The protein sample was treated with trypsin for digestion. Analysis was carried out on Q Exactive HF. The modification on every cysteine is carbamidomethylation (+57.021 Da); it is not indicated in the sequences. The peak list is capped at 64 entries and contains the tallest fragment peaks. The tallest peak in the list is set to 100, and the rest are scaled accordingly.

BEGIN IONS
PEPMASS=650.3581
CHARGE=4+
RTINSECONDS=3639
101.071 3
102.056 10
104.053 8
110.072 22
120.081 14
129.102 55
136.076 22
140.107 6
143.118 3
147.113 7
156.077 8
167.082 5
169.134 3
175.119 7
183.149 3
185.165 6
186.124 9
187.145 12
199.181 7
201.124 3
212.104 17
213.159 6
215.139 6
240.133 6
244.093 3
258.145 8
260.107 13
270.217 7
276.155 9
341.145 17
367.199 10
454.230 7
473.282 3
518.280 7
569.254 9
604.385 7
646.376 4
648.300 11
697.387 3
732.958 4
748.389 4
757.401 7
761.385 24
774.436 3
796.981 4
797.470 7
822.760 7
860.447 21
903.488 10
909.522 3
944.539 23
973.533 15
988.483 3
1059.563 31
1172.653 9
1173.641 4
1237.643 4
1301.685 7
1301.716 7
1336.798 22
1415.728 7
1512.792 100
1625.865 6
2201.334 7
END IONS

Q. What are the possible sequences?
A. GKDLSM(+15.99)IVLLPNEIDGLQKLEEK (99%)

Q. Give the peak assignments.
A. 101.071 is imm. Q; 102.056 is imm. E; 104.053 is imm. M; 129.102 is y1-H2O+; 147.113 is y1+; 185.165 is internal IV-CO; 186.124 is b2+; 201.124 is internal LS; 212.104 is internal PN; 213.159 is internal IV; 244.093 is internal NE; 258.145 is y2-H2O+; 276.155 is y2+; 341.145 is internal PNE; 454.230 is internal LPNE; 473.282 is internal M(+15.99)IVL; 518.280 is y4+; 569.254 is internal PNEID; 646.376 is y5+; 648.300 is b6+; 697.387 is b7-CH4SO+; 748.389 is y13-NH3++; 757.401 is y6-NH3+; 761.385 is b7+; 774.436 is y6+; 860.447 is b8+; 944.539 is y8+; 973.533 is b9+; 1059.563 is y9+; 1172.653 is y10+; 1301.685 is y11+; 1415.728 is y12+; 1512.792 is y13+; 1625.865 is y14+

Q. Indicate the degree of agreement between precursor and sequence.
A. The computed m/z is 650.3569; the error is therefore +1.8 ppm.

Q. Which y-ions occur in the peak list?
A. y1, y2, y4, y5, y6, y8, y9, y10, y11, y12, y13 and y14.